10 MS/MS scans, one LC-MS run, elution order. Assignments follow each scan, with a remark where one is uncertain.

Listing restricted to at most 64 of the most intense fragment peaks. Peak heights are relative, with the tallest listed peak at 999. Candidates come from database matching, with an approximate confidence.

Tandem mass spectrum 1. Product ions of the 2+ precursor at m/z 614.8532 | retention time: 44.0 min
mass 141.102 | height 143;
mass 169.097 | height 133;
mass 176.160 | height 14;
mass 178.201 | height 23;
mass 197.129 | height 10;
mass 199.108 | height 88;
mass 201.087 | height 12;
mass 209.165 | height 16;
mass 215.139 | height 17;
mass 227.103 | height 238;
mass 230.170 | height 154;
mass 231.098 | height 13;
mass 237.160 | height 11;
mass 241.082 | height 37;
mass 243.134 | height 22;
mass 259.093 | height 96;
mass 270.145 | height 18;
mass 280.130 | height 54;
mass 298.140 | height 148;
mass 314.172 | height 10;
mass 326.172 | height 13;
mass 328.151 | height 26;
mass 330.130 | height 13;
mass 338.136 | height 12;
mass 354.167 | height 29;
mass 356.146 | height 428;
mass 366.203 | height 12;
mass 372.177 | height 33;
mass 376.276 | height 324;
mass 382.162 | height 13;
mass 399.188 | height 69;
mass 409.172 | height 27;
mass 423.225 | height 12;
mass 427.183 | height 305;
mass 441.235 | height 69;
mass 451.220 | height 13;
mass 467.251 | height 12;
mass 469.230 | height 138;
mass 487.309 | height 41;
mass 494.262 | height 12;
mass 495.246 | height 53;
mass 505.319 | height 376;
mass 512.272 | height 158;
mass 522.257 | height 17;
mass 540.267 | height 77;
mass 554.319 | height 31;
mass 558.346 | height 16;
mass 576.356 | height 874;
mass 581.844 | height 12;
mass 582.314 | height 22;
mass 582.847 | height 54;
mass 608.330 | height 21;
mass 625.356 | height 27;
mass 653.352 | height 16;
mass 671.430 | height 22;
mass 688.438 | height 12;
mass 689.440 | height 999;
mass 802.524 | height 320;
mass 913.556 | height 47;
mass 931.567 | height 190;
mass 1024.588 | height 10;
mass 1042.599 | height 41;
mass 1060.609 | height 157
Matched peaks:
376.276  y1 +K(+229.16)
505.319  y2 +E
576.356  y3 +A
689.440  y4 +L
802.524  y5 +I
931.567  y6 +E
1060.609  y7 +E
169.097  b2 +AP
298.140  b3 +E
427.183  b4 +E
540.267  b5 +I
653.352  b6 +L
487.309  y2-H2O
558.346  y3-H2O
671.430  y4-H2O
913.556  y6-H2O
1042.599  y7-H2O
280.130  b3-H2O
409.172  b4-H2O
522.257  b5-H2O
141.102  a2
270.145  a3
399.188  a4
512.272  a5
625.356  a6
199.108  int PE-CO
201.087  int AE
215.139  int EI-CO
227.103  int PE
231.098  int EE-CO
241.082  int EE-H2O
243.134  int EI
259.093  int EE
314.172  int LAE
338.136  int PEE-H2O
354.167  int EEI-H2O
356.146  int PEE
372.177  int EEI
469.230  int PEEI
582.314  int PEEIL
230.170  cleaved tag
Peptide call: APEEILAEK(+229.16) - firm

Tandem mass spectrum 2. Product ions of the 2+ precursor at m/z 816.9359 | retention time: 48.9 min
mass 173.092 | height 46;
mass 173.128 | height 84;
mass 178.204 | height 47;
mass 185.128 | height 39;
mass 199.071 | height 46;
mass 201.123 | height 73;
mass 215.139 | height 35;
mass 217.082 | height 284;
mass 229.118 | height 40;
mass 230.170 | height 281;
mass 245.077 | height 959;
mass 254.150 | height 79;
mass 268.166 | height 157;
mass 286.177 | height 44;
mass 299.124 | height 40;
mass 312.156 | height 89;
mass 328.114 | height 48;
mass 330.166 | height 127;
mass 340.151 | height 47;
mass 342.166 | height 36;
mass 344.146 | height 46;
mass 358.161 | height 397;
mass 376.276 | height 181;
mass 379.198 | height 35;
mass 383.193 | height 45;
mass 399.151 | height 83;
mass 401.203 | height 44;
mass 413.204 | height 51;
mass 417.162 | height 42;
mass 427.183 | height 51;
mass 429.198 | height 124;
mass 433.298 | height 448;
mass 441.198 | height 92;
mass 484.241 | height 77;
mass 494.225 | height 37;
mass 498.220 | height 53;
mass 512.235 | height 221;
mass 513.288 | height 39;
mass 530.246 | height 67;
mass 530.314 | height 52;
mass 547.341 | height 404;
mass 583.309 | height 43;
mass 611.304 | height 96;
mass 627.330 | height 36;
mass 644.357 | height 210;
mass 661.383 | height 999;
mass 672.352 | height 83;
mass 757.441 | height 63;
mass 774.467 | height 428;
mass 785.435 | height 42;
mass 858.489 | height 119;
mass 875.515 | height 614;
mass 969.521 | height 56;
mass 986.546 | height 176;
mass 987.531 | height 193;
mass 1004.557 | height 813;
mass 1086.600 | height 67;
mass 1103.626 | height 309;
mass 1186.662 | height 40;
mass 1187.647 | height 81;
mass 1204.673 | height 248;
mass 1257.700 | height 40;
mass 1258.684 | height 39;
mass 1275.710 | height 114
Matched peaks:
376.276  y1 +K(+229.16)
433.298  y2 +G
547.341  y3 +N
661.383  y4 +N
774.467  y5 +I
875.515  y6 +T
1004.557  y7 +E
1103.626  y8 +V
1204.673  y9 +T
1275.710  y10 +A
245.077  b2 +DE
358.161  b3 +I
429.198  b4 +A
530.246  b5 +T
530.314  y3-NH3
644.357  y4-NH3
757.441  y5-NH3
858.489  y6-NH3
986.546  y7-H2O
987.531  y7-NH3
1086.600  y8-NH3
1186.662  y9-H2O
1187.647  y9-NH3
1257.700  y10-H2O
1258.684  y10-NH3
340.151  b3-H2O
512.235  b5-H2O
611.304  b6-H2O
217.082  a2
330.166  a3
401.203  a4
173.092  int AT
173.128  int TV-CO
185.128  int IA
201.123  int TV
215.139  int TI
229.118  int VE
268.166  int IAT-H2O
286.177  int IAT
230.170  cleaved tag
Peptide call: DEIATVETINNGK(+229.16) - firm

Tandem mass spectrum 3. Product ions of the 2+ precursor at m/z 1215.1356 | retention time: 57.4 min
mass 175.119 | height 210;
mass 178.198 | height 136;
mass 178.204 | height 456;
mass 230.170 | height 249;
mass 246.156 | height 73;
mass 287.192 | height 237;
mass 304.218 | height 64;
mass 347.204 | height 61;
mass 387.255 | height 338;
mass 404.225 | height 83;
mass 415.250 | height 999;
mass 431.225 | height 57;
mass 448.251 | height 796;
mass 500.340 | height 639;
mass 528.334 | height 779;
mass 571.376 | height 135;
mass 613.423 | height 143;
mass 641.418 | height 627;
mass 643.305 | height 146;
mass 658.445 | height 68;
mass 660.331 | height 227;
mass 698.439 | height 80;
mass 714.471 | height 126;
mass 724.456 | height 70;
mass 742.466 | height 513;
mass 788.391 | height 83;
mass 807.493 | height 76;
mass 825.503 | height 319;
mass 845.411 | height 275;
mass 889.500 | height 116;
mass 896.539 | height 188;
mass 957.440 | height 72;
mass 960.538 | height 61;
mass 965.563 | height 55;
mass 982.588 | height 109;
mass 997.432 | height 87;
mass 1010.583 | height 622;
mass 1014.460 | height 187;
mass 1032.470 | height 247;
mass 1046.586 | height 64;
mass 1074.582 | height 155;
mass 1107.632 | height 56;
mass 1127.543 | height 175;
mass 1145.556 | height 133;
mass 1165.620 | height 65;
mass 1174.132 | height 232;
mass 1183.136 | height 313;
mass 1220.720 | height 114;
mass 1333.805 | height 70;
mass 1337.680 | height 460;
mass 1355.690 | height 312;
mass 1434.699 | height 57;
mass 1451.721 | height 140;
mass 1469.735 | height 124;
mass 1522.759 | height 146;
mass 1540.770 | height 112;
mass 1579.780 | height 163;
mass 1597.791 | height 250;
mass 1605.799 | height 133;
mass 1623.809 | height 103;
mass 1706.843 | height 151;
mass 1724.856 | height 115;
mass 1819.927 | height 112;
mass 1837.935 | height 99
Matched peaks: no assignments
Peptide call: unidentified

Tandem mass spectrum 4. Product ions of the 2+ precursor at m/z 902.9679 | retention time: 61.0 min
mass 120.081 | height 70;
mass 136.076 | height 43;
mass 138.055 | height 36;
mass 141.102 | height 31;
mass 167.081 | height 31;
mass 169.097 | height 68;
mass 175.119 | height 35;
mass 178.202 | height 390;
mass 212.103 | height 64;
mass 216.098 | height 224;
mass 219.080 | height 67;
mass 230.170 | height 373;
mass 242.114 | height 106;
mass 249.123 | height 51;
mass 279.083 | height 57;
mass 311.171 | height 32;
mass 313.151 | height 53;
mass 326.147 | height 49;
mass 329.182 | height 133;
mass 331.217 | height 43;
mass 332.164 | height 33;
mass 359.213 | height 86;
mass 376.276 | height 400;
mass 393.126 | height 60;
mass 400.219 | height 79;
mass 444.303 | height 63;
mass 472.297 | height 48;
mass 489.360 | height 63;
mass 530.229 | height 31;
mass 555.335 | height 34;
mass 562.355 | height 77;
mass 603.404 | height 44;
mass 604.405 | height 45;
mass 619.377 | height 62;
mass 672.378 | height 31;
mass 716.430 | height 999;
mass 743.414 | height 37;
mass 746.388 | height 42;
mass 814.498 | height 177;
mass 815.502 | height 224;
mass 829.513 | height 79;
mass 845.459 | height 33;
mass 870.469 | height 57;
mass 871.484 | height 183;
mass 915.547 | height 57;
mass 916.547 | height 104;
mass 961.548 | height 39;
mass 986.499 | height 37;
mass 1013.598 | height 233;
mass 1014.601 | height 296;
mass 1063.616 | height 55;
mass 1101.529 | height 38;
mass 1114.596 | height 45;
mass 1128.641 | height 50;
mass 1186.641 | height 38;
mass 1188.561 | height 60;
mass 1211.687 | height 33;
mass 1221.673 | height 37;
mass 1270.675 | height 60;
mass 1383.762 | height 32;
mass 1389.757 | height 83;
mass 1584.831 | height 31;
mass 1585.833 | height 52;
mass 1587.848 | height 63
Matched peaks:
376.276  y1 +K(+229.16)
562.355  y2 +W
619.377  y3 +G
716.430  y4 +P
829.513  y5 +L
916.547  y6 +S
1013.598  y7 +P
216.098  b2 +TN
329.182  b3 +L
400.219  b4 +A
311.171  b3-H2O
530.229  b5-NH3
332.164  int LAM(+15.99)
393.126  int M(+15.99)MN
230.170  cleaved tag
1014.601  y7 M+1
Peptide call: TNLAM(+15.99)MNPSLPGWK(+229.16) - fair; else TNLAMM(+15.99)NPSLPGWK(+229.16) - speculative

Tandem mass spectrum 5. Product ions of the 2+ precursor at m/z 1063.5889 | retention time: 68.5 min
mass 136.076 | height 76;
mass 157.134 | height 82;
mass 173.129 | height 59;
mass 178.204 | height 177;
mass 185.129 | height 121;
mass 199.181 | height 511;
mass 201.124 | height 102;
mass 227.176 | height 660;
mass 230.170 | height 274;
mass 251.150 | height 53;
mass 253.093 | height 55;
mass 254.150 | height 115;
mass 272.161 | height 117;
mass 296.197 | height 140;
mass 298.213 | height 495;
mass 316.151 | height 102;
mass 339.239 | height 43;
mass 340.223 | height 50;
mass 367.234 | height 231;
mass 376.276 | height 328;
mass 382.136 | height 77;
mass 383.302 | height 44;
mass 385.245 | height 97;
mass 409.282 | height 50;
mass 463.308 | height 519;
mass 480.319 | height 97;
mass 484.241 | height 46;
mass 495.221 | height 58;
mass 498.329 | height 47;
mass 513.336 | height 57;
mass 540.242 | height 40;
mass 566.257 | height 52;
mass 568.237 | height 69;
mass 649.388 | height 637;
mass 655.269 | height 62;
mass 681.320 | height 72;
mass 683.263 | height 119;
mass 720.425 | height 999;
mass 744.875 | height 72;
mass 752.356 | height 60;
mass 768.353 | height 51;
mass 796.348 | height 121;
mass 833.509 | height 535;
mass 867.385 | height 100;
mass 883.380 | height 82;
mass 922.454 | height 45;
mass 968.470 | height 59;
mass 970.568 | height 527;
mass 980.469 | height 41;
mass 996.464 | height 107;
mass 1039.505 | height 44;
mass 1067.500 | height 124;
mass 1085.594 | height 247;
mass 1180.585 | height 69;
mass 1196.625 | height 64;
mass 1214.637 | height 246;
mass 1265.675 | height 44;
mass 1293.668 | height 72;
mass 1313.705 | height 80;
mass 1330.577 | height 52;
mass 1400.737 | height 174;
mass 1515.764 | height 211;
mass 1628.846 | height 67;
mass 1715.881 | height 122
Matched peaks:
376.276  y1 +K(+229.16)
463.308  y2 +S
649.388  y3 +W
720.425  y4 +A
833.509  y5 +L
970.568  y6 +H
1085.594  y7 +D
1214.637  y8 +E
1313.705  y9 +V
1400.737  y10 +S
1515.764  y11 +D
1628.846  y12 +I
1715.881  y13 +S
227.176  b2 +LI
298.213  b3 +A
498.329  b5 +LS
1293.668  b12
1196.625  y8-H2O
480.319  b5-H2O
199.181  a2
1265.675  a12
157.134  int IA-CO
173.129  int LS-CO
185.129  int IA
201.124  int LS
251.150  int HL
253.093  int DH
254.150  int ALS-H2O
272.161  int ALS
316.151  int SID
382.136  int EDH
385.245  int IALS
495.221  int EDHL
230.170  cleaved tag
Peptide call: LIALSIDSVEDHLAWSK(+229.16) - firm

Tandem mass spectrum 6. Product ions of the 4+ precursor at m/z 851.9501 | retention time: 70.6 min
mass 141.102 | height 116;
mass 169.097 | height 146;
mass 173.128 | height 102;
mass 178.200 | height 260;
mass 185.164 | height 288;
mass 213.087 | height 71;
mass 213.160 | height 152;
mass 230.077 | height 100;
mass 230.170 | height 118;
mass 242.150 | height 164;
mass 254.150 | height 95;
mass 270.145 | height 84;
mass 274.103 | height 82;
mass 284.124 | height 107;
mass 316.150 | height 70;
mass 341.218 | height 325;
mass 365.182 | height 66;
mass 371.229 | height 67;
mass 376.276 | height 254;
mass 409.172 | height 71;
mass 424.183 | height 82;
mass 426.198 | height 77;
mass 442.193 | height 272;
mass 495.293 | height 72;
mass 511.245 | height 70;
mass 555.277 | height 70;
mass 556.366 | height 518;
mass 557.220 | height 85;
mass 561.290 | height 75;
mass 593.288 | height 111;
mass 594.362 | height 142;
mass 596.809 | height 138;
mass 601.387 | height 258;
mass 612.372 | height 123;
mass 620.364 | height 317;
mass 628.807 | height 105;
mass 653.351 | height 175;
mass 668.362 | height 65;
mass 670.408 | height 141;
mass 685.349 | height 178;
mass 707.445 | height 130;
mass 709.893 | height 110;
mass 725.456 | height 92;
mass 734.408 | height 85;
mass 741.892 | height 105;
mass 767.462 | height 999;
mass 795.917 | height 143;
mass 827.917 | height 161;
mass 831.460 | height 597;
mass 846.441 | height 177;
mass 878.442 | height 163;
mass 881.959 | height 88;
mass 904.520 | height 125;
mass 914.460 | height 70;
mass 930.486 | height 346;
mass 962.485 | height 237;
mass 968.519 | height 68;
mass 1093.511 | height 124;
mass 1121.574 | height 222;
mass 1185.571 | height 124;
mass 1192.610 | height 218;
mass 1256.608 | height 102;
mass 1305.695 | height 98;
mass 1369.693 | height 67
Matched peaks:
376.276  y1 +K(+229.16)
620.364  y3 +PM(+15.99)
734.408  y4 +N
831.460  y5 +P
968.519  y6 +H
1185.571  y8 +GC(+57.02)
593.288  y8++
1256.608  y9 +A
628.807  y9++
1369.693  y10 +L
685.349  y10++
741.892  y11++ +I
827.917  y13++ +GD
878.442  y14++ +T
962.485  y16++ +PA
213.160  b2 +VI
341.218  b3 +Q
612.372  b6 +LGT
725.456  b7 +L
556.366  y3-CH4SO
670.408  y4-CH4SO
767.462  y5-CH4SO
904.520  y6-CH4SO
1121.574  y8-CH4SO
561.290  y8-CH4SO++
1192.610  y9-CH4SO
596.809  y9-CH4SO++
1305.695  y10-CH4SO
653.351  y10-CH4SO++
709.893  y11-CH4SO++
795.917  y13-CH4SO++
846.441  y14-CH4SO++
930.486  y16-CH4SO++
594.362  b6-H2O
707.445  b7-H2O
185.164  a2
242.150  int LAG
270.145  int PAT
274.103  int TGD
284.124  int DPA
316.150  int TVD
371.229  int GTLV
442.193  int PATGD
555.277  int PATGDI
230.170  cleaved tag
Peptide call: VIQLGTLVDNLTVDPATGDILAGC(+57.02)HPNPM(+15.99)K(+229.16) - good

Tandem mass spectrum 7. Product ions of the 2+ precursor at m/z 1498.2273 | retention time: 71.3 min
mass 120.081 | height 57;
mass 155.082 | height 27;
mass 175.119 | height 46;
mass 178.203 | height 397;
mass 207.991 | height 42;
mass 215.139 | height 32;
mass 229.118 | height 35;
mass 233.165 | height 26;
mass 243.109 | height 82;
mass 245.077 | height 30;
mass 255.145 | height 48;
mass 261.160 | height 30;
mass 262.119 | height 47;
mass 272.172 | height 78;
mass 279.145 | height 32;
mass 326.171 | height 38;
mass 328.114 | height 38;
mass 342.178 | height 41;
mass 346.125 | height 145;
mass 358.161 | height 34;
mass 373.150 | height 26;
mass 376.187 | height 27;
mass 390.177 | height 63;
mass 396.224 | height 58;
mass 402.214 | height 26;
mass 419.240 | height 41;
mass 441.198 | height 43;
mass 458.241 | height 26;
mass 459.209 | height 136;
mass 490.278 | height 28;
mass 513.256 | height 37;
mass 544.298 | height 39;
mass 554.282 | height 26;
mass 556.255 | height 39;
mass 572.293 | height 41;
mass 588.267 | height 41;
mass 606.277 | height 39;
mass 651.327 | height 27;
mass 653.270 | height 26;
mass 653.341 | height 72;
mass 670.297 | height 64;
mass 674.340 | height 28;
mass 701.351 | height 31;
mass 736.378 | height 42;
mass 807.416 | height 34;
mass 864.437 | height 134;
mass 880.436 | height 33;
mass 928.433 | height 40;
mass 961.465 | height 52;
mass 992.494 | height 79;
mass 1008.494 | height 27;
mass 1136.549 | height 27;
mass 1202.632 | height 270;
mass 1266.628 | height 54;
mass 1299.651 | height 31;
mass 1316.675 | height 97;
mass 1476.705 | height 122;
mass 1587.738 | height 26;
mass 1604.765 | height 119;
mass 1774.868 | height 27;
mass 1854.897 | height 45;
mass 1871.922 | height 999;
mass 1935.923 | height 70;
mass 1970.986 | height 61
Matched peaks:
175.119  y1 +R
272.172  y2 +P
419.240  y3 +F
490.278  y4 +A
653.341  y5 +Y
928.433  y8 +GAM(+15.99)
1266.628  y11 +PLQ
1935.923  y17
215.139  b2 +LT
459.209  b4 +ED
572.293  b5 +L
961.465  b8 +FNQ
255.145  y2-NH3
402.214  y3-NH3
736.378  y6-CH4SO
807.416  y7-CH4SO
864.437  y8-CH4SO
992.494  y9-CH4SO
1202.632  y11-CH4SO
1316.675  y12-CH4SO
1476.705  y13-CH4SO
1604.765  y14-CH4SO
1774.868  y16-CH4SO
1871.922  y17-CH4SO
1970.986  y18-CH4SO
326.171  b3-H2O
441.198  b4-H2O
554.282  b5-H2O
701.351  b6-H2O
544.298  a5
328.114  int TED-H2O
342.178  int NQV
346.125  int TED
358.161  int EDL
376.187  int DLF
390.177  int FNQ
396.224  int PGIQ
556.255  int PGIQC(+57.02)
670.297  int PGIQC(+57.02)N
120.081  immonium F
Peptide call: LTEDLFNQVPGIQC(+57.02)NPLQGAM(+15.99)YAFPR - good

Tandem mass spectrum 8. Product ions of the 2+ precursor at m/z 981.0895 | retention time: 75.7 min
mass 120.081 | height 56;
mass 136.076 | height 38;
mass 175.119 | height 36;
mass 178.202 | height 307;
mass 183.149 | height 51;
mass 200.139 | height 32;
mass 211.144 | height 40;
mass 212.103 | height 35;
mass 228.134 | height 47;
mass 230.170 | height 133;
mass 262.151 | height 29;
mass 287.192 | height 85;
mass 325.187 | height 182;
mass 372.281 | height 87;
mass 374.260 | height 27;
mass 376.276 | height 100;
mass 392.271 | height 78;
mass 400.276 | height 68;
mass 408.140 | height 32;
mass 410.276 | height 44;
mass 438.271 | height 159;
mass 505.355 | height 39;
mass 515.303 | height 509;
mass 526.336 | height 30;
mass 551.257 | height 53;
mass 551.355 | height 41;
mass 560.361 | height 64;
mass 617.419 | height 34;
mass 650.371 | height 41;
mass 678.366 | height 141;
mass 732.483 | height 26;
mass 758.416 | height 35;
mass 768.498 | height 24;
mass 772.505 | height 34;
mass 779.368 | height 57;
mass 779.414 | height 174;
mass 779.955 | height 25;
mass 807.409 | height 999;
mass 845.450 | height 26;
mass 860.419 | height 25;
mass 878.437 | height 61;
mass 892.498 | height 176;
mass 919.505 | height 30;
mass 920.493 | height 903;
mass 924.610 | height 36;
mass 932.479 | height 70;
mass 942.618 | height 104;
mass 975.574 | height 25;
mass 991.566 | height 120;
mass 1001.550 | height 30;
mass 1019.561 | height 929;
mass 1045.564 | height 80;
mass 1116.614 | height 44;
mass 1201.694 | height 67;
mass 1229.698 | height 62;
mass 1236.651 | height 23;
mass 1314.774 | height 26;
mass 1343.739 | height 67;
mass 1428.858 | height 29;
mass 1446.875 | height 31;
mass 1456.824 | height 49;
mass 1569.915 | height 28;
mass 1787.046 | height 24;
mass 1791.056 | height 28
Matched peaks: no assignments
Peptide call: none found

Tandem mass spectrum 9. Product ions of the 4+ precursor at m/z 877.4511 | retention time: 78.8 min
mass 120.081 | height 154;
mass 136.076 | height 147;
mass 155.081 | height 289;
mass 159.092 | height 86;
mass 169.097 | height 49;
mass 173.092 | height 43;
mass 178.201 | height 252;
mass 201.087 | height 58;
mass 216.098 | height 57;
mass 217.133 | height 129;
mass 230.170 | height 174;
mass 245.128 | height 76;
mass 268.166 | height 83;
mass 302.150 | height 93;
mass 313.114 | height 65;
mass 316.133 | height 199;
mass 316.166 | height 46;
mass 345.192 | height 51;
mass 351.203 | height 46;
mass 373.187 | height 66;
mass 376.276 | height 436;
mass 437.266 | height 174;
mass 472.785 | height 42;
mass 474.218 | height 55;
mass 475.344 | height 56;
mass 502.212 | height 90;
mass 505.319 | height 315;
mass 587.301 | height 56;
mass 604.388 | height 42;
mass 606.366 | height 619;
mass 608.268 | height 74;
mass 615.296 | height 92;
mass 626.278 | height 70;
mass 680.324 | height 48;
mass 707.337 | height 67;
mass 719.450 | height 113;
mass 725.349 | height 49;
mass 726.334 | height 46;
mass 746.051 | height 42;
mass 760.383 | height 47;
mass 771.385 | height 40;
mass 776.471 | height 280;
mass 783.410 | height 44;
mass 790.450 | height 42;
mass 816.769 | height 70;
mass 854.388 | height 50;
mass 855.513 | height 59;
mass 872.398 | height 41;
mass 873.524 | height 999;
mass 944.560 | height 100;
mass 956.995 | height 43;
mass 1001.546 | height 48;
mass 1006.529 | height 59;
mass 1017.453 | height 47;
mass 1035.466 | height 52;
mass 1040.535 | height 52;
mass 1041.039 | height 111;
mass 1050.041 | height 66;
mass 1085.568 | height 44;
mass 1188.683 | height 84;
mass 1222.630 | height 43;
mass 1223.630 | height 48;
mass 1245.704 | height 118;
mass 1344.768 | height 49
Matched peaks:
376.276  y1 +K(+229.16)
505.319  y2 +E
606.366  y3 +T
719.450  y4 +I
776.471  y5 +G
873.524  y6 +P
437.266  y6++
944.560  y7 +A
472.785  y7++
1188.683  y9 +PF
1245.704  y10 +G
1344.768  y11 +V
201.087  b2 +EA
872.398  b8
1035.466  b9 +Y
855.513  y6-H2O
626.278  b6-H2O
725.349  b7-H2O
726.334  b7-NH3
854.388  b8-H2O
1017.453  b9-H2O
173.092  a2
155.081  int GP
169.097  int PA
216.098  int NT
217.133  int PF-CO
245.128  int PF
268.166  int PGI
302.150  int GPF
316.133  int PAM(+15.99)
316.166  int PFA
373.187  int GPFA
502.212  int PAM(+15.99)W
615.296  int PAM(+15.99)WL
120.081  immonium F
136.076  immonium Y
159.092  immonium W
230.170  cleaved tag
Peptide call: EALDNTVEYVAQNTPAM(+15.99)WLVGPFAPGITEK(+229.16) - fair; else EALDNTVEYVAQNTPAMW(+15.99)LVGPFAPGITEK(+229.16) - speculative

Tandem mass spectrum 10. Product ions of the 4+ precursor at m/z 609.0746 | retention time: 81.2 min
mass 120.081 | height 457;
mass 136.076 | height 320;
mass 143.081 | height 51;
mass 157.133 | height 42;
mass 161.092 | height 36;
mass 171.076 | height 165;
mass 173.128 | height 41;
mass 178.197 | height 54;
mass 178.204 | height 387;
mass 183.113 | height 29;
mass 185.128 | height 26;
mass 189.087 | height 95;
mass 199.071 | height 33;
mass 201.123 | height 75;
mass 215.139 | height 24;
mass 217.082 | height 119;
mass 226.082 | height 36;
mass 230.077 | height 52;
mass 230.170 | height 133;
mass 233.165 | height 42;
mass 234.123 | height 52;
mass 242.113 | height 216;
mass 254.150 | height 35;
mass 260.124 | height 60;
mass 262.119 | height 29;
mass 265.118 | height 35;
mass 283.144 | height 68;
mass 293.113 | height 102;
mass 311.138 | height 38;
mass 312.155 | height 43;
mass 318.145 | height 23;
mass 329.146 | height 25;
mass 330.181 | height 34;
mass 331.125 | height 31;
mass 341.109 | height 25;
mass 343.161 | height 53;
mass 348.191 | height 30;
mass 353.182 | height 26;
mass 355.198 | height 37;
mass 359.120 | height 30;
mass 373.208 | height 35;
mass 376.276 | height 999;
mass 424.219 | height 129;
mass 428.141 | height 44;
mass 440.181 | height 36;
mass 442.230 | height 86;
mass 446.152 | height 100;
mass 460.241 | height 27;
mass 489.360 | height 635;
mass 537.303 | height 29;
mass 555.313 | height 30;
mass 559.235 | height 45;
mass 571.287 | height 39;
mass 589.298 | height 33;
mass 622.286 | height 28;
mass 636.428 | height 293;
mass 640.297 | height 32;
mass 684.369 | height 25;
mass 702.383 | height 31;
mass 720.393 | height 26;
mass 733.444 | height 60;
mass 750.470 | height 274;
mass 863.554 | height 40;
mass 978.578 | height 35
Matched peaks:
376.276  y1 +K(+229.16)
489.360  y2 +I
636.428  y3 +F
750.470  y4 +N
863.554  y5 +L
978.578  y6 +D
189.087  b2 +ST
260.124  b3 +A
373.208  b4 +I
460.241  b5 +S
720.393  b7 +LF
733.444  y4-NH3
171.076  b2-H2O
242.113  b3-H2O
355.198  b4-H2O
442.230  b5-H2O
555.313  b6-H2O
702.383  b7-H2O
161.092  a2
157.133  int AI-CO
173.128  int IS-CO
183.113  int IS-H2O
185.128  int AI
199.071  int SE-H2O
201.123  int IS
217.082  int SE
230.077  int ND
234.123  int NF-CO
262.119  int NF
265.118  int YE-CO
283.144  int FY-CO
293.113  int YE
311.138  int FY
330.181  int SLF-H2O
331.125  int SEN
341.109  int END-H2O
343.161  int NDL
348.191  int SLF
359.120  int END
440.181  int FYE
446.152  int SEND
120.081  immonium F
136.076  immonium Y
230.170  cleaved tag
Peptide call: STAISLFYELSENDLNFIK(+229.16) - firm

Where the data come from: The sample was sourced from Mus musculus. Recorded for this sample: run type: fraction series; material: liver; genotype: Hlcs floxed; time: 24 h fasted; tmt mix: eGFP-injected control and iCre-injected Hlcs liver knockout; fraction: 5. Proteolysis: trypsin. Spectra were acquired by HCD fragmentation; the instrument was Orbitrap Fusion Lumos.